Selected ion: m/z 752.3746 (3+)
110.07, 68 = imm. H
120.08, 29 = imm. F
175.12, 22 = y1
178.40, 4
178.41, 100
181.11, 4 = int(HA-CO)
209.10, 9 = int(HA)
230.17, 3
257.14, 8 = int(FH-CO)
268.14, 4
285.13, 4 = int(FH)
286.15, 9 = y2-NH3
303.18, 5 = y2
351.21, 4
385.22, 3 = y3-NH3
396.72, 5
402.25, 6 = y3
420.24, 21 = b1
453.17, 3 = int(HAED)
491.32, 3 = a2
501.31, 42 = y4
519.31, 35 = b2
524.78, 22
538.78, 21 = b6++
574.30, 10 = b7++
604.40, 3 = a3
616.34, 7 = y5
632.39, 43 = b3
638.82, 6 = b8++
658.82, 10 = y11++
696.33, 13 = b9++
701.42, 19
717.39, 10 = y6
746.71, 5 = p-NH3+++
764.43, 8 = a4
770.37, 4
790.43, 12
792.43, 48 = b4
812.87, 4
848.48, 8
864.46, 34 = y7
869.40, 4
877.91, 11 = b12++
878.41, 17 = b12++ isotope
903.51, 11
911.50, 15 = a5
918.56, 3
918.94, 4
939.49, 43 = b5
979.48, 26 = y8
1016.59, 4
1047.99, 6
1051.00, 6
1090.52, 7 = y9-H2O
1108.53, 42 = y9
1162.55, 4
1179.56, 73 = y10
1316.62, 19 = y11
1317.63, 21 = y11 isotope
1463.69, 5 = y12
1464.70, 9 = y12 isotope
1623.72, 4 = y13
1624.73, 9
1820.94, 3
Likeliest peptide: (+304.21)-DVIC(+57.02)FHAEDFTDVVQR
ID confidence: firm, 99%
Other contenders: none
Modified residues: a TMTpro tag on the N-terminus and carbamidomethylation on C4 | Formula: C93[13C]7H152N24[15N]2O31S | Backbone bonds with an ion: 15 of 15 | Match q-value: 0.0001 | Organism: Homo sapiens | Order not shown by the fragments: none

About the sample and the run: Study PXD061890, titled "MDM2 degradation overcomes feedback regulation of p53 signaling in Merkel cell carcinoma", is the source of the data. Derived from Homo sapiens. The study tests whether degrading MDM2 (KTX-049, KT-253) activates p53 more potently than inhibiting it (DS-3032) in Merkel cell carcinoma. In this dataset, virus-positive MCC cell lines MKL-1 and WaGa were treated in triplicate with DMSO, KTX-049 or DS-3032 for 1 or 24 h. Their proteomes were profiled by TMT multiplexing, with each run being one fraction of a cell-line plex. Protease: trypsin. Instrument: Orbitrap Fusion Lumos; fragmentation: HCD.